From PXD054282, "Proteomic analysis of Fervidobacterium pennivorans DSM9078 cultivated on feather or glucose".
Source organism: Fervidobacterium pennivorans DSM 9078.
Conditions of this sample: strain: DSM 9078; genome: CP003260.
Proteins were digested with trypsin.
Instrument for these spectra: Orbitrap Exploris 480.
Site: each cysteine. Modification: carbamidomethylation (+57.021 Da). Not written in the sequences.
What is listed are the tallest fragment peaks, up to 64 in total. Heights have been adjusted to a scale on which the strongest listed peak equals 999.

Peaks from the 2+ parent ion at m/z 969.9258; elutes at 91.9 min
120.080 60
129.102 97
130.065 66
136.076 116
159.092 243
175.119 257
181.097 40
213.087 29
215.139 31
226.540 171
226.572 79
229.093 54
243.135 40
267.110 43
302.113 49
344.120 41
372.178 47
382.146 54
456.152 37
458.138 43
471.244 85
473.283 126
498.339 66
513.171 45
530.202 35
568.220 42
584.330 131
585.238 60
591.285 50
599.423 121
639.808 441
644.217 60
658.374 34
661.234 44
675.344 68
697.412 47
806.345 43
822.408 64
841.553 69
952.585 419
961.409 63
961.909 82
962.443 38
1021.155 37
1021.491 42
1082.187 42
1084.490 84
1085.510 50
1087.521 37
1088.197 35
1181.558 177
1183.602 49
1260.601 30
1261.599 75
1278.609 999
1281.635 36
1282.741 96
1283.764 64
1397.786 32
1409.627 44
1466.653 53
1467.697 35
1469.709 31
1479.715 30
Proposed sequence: WDGNGMPPDFFSDINAR - 99%
Modifications: none | Molecular formula: C86H119N23O27S | Bonds covered: 10 of 16 | Source protein: ABC-type dipeptide transport system, periplasmic component (Ferpe_2007, H9UEW1) | Organism: Fervidobacterium pennivorans | Residues the ladder does not order: W1-D2, G3-N4, D9-F10, S12-D13, I14-A16
Annotated peaks:
y11: 1278.609
y11^2+: 639.808
y1: 175.119
imm. W: 159.092
y10: 1181.558
y4: 473.283
y9: 1084.490
precursor-NH3^2+ 13C: 961.909
y11-NH3: 1261.599
y6: 675.344
y7: 822.408
precursor-NH3^2+: 961.409
b6-NH3: 644.217
imm. F: 120.080
internal GNG: 229.093
y13: 1466.653
y10^2+: 591.285
b2: 302.113
b5-NH3: 513.171
y12: 1409.627
b6: 661.234
internal DGNG: 344.120
b4-NH3: 456.152
b5: 530.202
y11-H2O: 1260.601
internal PD: 213.087